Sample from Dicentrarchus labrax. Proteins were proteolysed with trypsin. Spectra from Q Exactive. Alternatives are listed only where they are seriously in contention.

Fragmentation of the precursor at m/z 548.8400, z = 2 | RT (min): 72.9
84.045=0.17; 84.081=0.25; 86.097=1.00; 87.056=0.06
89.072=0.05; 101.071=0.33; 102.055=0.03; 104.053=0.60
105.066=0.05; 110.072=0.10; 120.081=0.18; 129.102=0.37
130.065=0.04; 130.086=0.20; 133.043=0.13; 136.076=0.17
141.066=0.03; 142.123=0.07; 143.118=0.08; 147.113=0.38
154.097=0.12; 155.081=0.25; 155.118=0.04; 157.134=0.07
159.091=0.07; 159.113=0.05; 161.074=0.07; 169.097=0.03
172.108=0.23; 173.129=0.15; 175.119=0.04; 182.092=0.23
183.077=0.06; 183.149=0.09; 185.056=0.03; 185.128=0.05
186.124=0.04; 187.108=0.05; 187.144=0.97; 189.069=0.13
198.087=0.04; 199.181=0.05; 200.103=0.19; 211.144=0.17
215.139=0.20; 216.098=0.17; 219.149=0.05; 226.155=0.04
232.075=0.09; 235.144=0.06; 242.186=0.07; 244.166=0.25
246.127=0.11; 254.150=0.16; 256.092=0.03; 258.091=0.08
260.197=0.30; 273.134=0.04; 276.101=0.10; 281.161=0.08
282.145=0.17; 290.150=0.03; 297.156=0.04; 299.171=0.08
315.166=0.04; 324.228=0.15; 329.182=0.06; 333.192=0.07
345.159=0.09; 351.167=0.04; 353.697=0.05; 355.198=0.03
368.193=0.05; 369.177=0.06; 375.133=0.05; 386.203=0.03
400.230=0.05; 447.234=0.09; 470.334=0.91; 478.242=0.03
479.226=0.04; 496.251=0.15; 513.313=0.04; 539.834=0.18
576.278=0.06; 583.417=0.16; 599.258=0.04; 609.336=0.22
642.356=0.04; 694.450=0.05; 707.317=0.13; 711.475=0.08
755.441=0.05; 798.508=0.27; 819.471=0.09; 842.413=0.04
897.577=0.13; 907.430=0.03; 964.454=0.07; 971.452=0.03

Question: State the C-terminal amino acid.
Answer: Lysine, symbol K.

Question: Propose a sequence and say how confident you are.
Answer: QAVSQIPLLK (prob. 0.99)

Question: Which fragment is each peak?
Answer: imm. L/I (86.097), y4 (470.334), y1 (147.113), y1-H2O (129.102), a1 (101.071), y2 (260.197), y7 (798.508), imm. K-NH3 (84.081), b2-H2O (182.092), a2 (172.108), b6-H2O (609.336), y1-NH3 (130.086), b2 (200.103), precursor-H2O 2+ (539.834), imm. Q-NH3 (84.045), int. SQ (216.098), int. IP (211.144), b3-NH3 (282.145), y5 (583.417), b5-H2O (496.251), int. IPL (324.228), y8 (897.577), int. IP-CO (183.149), b8-H2O (819.471), b3-H2O (281.161), y6 (711.475), b3 (299.171), y2-H2O (242.186), b4-NH3 (369.177), b2-NH3 (183.077), int. SQI (329.182), int. VS-CO (159.113), b4-H2O (368.193), y6-NH3 (694.450), int. VS (187.108), int. SQ-H2O (198.087), int. VSQ-H2O (297.156), int. VSQ (315.166), int. VS-H2O (169.097), b4 (386.203)